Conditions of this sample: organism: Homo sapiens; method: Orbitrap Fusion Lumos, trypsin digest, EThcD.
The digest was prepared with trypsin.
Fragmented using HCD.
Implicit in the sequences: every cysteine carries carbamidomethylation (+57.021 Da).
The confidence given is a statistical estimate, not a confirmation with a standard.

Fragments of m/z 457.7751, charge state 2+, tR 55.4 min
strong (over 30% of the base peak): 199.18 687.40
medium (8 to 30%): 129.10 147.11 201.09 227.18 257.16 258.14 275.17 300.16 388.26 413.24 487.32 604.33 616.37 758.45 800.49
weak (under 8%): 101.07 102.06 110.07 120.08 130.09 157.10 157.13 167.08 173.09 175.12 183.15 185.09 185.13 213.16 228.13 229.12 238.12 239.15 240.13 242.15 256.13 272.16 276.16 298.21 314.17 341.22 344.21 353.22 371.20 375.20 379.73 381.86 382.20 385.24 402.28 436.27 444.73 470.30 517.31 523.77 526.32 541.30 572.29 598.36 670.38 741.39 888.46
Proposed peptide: (+43.01)-IAGLDVKR
Probability correct: 0.55
Measured neutral mass: 913.536 Da
Peak assignments:
a1+	129.10
b1+	157.10
y1+	175.12
b2+	228.13
int(AGL)	242.15
a3+	257.16
y6++	344.21
y7++	379.73
y3+	402.28
y4+	517.31
y7+	758.45